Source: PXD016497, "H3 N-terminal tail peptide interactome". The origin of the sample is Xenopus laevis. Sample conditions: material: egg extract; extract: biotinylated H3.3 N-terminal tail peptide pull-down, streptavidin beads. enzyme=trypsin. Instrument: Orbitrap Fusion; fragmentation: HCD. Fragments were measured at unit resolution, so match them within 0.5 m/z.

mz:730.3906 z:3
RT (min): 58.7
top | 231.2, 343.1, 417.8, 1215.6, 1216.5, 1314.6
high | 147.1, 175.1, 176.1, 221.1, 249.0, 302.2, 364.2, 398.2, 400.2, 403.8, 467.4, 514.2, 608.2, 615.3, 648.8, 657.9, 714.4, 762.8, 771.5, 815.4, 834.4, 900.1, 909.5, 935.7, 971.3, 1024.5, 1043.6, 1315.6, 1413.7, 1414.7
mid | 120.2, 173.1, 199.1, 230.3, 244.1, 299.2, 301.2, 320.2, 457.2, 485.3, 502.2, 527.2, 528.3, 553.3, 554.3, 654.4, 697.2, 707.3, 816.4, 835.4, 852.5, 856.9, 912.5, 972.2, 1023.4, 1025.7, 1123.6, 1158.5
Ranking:
* FTAASGIQVVGDDLTVTNPKR, probability 90%
PTMs: none
Chemical formula: C95H157N27O32
Monoisotopic mass: 2188.1488 Da
Share of listed intensity explained: 48%
Backbone bonds with an ion: 16 of 20
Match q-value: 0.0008
Observed mass: 2188.150 Da
Order not shown by the fragments: F1-T2, G6-I7, D13-L14, P19-K20
Annotated peaks: 175.1 (y1), 400.2 (y3), 514.2 (y4), 615.3 (y5), 714.4 (y6), 815.4 (y7), 1043.6 (y9), 1158.5 (y10), 1215.6 (y11), 608.2 (y11 2+), 1314.6 (y12), 657.9 (y12 2+), 1413.7 (y13), 707.3 (y13 2+), 771.5 (y14 2+), 856.9 (y16 2+), 900.1 (y17 2+), 935.7 (y18 2+), 971.3 (y19 2+), 249.0 (b2), 320.2 (b3), 648.8 (y12-H2O 2+), 221.1 (a2), 1216.5 (y11 iso1), 1315.6 (y12 iso1), 1414.7 (y13 iso1)